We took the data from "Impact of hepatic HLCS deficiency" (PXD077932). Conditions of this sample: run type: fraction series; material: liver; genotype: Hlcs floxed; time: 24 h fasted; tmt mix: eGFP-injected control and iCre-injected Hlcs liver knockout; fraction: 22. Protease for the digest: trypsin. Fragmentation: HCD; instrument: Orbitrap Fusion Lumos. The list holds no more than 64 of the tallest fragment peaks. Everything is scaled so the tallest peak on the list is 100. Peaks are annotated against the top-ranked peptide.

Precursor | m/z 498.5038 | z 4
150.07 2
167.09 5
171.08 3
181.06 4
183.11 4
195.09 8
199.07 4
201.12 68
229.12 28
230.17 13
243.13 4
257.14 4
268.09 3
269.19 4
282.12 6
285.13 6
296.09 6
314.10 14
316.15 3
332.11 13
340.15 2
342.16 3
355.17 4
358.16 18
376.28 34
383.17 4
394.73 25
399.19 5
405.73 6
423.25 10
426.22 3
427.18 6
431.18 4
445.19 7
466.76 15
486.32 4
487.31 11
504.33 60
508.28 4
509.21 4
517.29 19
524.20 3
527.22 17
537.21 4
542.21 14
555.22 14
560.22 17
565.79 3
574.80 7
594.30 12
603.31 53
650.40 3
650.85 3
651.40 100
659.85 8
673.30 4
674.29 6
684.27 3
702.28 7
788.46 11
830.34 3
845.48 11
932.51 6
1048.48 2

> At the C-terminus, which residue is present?
Lysine [K].

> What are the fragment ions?
376.28 → y1 +K[TMT6plex]
504.33 → y2 +Q
651.40 → y3 +F
788.46 → y4 +H
394.73 → y4^2
845.48 → y5 +G
423.25 → y5^2
932.51 → y6 +S
466.76 → y6^2
517.29 → y7^2 +T
574.80 → y8^2 +D
603.31 → y9^2 +G
659.85 → y10^2 +I
229.12 → b2 +DL
358.16 → b3 +E
445.19 → b4 +S
560.22 → b5 +D
673.30 → b6 +I
486.32 → y2-18
487.31 → y2-17
508.28 → y7-18^2
565.79 → y8-18^2
594.30 → y9-18^2
650.85 → y10-18^2
340.15 → b3-18
427.18 → b4-18
542.21 → b5-18
201.12 → a2
167.09 → internal GH-28
195.09 → internal GH
243.13 → internal LE
257.14 → internal HF-28
282.12 → internal SGH
285.13 → internal HF
314.10 → internal ESD-18
316.15 → internal SDI
332.11 → internal ESD
342.16 → internal GHF
383.17 → internal TSGH
230.17 → intact tag

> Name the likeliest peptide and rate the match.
{"DLESDIIGDTSGHFQK[TMT6plex]": "99%"}

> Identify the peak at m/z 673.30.
m/z 673.30 represents b6, namely the first 6 residues (DLESDI), charge 1+.

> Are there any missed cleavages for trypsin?
No site was missed.